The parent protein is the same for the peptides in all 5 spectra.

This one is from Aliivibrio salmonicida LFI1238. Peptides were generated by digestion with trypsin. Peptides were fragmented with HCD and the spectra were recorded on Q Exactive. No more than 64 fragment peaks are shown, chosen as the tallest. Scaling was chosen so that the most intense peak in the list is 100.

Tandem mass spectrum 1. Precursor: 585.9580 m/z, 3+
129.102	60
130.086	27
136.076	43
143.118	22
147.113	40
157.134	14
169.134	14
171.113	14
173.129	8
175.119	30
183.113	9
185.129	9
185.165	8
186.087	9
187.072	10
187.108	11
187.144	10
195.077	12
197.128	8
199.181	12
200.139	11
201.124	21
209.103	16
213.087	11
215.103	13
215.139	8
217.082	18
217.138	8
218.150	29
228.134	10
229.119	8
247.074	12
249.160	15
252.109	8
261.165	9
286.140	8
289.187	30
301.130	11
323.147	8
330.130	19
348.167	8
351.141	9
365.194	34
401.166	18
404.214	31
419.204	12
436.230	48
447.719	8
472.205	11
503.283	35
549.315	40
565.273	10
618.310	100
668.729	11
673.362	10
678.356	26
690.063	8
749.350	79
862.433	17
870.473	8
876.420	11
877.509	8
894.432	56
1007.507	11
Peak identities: {"147.11": "y1 +K", "218.15": "y2 +A", "289.19": "y3 +A", "404.21": "y4 +D", "503.28": "y5 +V", "618.31": "y6 +D", "749.35": "y7 +M", "862.43": "y8 +L", "228.13": "b2 +LN", "365.19": "b3 +H", "436.23": "b4 +A", "549.32": "b5 +I", "678.36": "b6 +E", "894.43": "b8 +TD", "447.72": "b8++", "1007.51": "b9 +L", "129.10": "y1-H2O", "130.09": "y1-NH3", "201.12": "y2-NH3", "348.17": "b3-NH3", "419.20": "b4-NH3", "876.42": "b8-H2O", "200.14": "a2", "157.13": "internal AI-CO", "185.13": "internal AI", "187.07": "internal DA", "187.11": "internal DV-CO", "209.10": "internal HA", "215.10": "internal DV", "217.08": "internal TD", "229.12": "internal DL", "247.07": "internal MD", "252.11": "internal NH", "286.14": "internal VDA", "323.15": "internal NHA", "330.13": "internal DVD", "401.17": "internal DVDA"}
Candidates, best first:
- LNHAIETDLMDVDAAK (high)

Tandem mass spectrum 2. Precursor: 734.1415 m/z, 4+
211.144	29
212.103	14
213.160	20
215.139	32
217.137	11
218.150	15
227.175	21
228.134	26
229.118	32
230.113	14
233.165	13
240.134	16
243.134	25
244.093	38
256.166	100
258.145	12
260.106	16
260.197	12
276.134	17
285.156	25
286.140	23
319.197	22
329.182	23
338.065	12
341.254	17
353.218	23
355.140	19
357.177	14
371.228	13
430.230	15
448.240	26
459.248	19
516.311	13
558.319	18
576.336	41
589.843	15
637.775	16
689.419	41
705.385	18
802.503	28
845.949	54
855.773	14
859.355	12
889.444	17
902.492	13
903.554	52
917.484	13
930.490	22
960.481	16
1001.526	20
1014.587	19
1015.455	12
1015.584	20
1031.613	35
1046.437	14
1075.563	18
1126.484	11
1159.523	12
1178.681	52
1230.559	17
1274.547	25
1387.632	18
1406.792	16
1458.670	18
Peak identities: {"218.15": "y2 +AK", "319.20": "y3 +T", "448.24": "y4 +E", "576.34": "y5 +K", "689.42": "y6 +I", "802.50": "y7 +L", "903.55": "y8 +T", "1031.61": "y9 +Q", "516.31": "y9++", "1178.68": "y10 +F", "589.84": "y10++", "1406.79": "y12 +DI", "1075.56": "y18++", "855.77": "y22+++", "256.17": "b3 +IAA", "430.23": "y4-H2O", "558.32": "y5-H2O", "1014.59": "y9-NH3", "285.16": "internal QGV", "353.22": "internal IKE-H2O", "371.23": "internal IKE", "1015.58": "y9-NH3 isotope"}
Candidates, best first:
- IAAIMQGVHSNYEIDIFQTLIKETAK (high)

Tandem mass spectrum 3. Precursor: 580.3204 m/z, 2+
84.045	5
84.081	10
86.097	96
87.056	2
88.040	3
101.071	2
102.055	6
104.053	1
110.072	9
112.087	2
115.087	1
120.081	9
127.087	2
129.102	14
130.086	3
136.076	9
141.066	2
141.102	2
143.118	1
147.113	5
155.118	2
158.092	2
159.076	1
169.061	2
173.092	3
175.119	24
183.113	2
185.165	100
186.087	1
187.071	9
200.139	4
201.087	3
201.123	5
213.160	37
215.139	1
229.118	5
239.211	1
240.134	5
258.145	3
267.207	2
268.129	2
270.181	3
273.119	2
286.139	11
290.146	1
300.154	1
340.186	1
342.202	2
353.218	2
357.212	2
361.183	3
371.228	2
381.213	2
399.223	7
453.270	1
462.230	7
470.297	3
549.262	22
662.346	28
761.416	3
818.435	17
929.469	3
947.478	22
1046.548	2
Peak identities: {"175.12": "y1 +R", "290.15": "y2 +D", "361.18": "y3 +A", "462.23": "y4 +T", "549.26": "y5 +S", "662.35": "y6 +L", "761.42": "y7 +V", "381.21": "y7++", "818.44": "y8 +G", "947.48": "y9 +E", "1046.55": "y10 +V", "213.16": "b2 +LV", "342.20": "b3 +E", "399.22": "b4 +G", "158.09": "y1-NH3", "273.12": "y2-NH3", "929.47": "y9-H2O", "185.17": "a2", "371.23": "a4", "159.08": "internal EG-CO", "169.06": "internal EG-H2O", "173.09": "internal TA", "183.11": "internal LS-H2O", "187.07": "internal EG", "201.12": "internal LS", "229.12": "internal VE", "268.13": "internal VEG-H2O", "270.18": "internal GVL", "286.14": "internal VEG", "357.21": "internal GVLS", "84.05": "Imm-E-H2O", "86.10": "Imm-L/I", "88.04": "Imm-D", "102.06": "Imm-E", "112.09": "Imm-R-NH3"}
Candidates, best first:
- LVEGVLSTADR (high)

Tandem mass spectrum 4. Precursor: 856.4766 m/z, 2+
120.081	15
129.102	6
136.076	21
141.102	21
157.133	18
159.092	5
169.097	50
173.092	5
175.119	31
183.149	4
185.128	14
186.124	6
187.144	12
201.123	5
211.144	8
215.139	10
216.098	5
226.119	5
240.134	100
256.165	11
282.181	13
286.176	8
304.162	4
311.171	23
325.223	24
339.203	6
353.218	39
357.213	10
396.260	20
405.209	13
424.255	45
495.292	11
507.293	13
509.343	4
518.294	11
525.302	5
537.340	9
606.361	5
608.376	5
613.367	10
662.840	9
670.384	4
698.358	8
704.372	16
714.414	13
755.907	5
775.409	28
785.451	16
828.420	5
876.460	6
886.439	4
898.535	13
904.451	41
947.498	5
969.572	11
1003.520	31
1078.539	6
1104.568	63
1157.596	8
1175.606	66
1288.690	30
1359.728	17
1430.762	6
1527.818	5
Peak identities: {"175.12": "y1 +R", "304.16": "y2 +E", "405.21": "y3 +T", "518.29": "y4 +L", "704.37": "y5 +W", "775.41": "y6 +A", "904.45": "y7 +E", "1003.52": "y8 +V", "1104.57": "y9 +T", "1175.61": "y10 +A", "1288.69": "y11 +L", "1359.73": "y12 +A", "1430.76": "y13 +A", "1527.82": "y14 +P", "185.13": "b2 +AL", "282.18": "b3 +P", "353.22": "b4 +A", "424.26": "b5 +A", "537.34": "b6 +L", "608.38": "b7 +A", "886.44": "y7-H2O", "1157.60": "y10-H2O", "157.13": "a2", "325.22": "a4", "396.26": "a5", "509.34": "a6", "141.10": "internal PA-CO", "169.10": "internal PA", "173.09": "internal AT", "183.15": "internal LP-CO", "187.14": "internal LT-CO", "201.12": "internal TV", "211.14": "internal LP", "215.14": "internal LT", "240.13": "internal PAA", "256.17": "internal AAL", "286.18": "internal LAT", "357.21": "internal ALAT", "525.30": "internal PAALAT", "159.09": "Imm-W"}
Candidates, best first:
- ALPAALATVEAWLTER (high)

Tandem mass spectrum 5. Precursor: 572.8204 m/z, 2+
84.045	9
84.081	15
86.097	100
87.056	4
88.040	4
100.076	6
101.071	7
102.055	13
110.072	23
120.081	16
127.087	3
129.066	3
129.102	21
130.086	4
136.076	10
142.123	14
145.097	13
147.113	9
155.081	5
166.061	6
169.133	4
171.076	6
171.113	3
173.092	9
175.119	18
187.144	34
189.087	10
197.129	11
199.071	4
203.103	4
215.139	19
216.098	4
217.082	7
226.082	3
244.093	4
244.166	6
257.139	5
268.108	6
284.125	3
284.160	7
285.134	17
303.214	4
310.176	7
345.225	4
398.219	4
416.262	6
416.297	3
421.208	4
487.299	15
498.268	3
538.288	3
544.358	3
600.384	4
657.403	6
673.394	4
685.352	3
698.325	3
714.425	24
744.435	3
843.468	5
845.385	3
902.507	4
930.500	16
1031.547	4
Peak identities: {"175.12": "y1 +R", "345.23": "y3 +GI", "416.26": "y4 +A", "487.30": "y5 +A", "600.38": "y6 +I", "657.40": "y7 +G", "714.43": "y8 +G", "843.47": "y9 +E", "930.50": "y10 +S", "1031.55": "y11 +T", "215.14": "b2 +IT", "197.13": "b2-H2O", "284.16": "b3-H2O", "187.14": "a2", "101.07": "internal AG-CO", "129.07": "internal AG", "171.08": "internal TS-H2O", "171.11": "internal GI", "189.09": "internal TS", "199.07": "internal SE-H2O", "217.08": "internal SE", "226.08": "internal EGG-H2O", "244.09": "internal EGG", "84.05": "Imm-E-H2O", "86.10": "Imm-L/I", "102.06": "Imm-E"}
Candidates, best first:
- ITSEGGIAAGIR (high)

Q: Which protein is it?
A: Alanine--tRNA ligase (alaS, B6ENH9).

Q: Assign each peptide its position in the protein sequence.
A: IAAIMQGVHSNYEIDIFQTLIKETAK (242-267), LVEGVLSTADR (535-545), LNHAIETDLMDVDAAK (620-635), ITSEGGIAAGIR (680-691), ALPAALATVEAWLTER (843-858).

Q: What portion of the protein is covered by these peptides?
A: The protein has 860 residues and they cover 81 of them (9%).